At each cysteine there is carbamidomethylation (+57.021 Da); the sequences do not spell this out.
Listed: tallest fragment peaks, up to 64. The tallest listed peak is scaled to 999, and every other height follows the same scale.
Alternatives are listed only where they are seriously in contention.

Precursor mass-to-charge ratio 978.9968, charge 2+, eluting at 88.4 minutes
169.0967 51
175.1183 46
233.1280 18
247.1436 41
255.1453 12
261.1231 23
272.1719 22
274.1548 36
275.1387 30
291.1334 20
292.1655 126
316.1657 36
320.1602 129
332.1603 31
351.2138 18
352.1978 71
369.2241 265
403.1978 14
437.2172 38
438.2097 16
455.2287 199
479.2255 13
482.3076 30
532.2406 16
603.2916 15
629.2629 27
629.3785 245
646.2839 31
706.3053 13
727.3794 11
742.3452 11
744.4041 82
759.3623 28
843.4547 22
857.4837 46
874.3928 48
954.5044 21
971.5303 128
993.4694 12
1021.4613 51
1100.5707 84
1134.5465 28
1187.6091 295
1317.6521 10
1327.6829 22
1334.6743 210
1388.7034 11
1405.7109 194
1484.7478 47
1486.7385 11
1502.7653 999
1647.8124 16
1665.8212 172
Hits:
1. YKYPAFSENIDFIPPR 99%
Elemental formula: C94H133N21O25 | Theoretical neutral mass: 1955.9781 Da | Error: +0.5 ppm | Bonds covered: 14 of 15 | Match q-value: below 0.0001 | Observed mass: 1955.979 Da | Stretches of unproven order: Y1-K2
Annotated peaks:
1502.7653  y_13
1187.6091  y_10
369.2241  y_3
629.3785  y_5
1334.6743  y_11
455.2287  b_3
1405.7109  y_12
1665.8212  y_14
971.5303  y_8
292.1655  b_2
1100.5707  y_9
744.4041  y_6
352.1978  y_3-NH3
169.0967  int(PA)
1484.7478  y_13-H2O
857.4837  y_7
175.1183  y_1
437.2172  b_3-H2O
316.1657  int(PAF)
274.1548  b_2-H2O
646.2839  int(PAFSEN)
332.1603  int(YPA)
482.3076  y_4
275.1387  b_2-NH3
261.1231  int(YP)
272.1719  y_2
954.5044  y_8-NH3
351.2138  y_3-H2O
233.1280  int(YP-CO)
1647.8124  y_14-H2O
532.2406  int(PAFSE)
403.1978  int(PAFS)
479.2255  int(YPAF)
255.1453  y_2-NH3
727.3794  y_6-NH3
1317.6521  y_11-NH3

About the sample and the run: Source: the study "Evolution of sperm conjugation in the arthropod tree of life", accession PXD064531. The sample: organism: Cuerna striata; material: spermatostyles (pooled from several males); extract: SDS-PAGE gel slice, in-gel tryptic digest; fraction: gel slice 4. Proteolysis: trypsin. Which instrument? Orbitrap Fusion Lumos.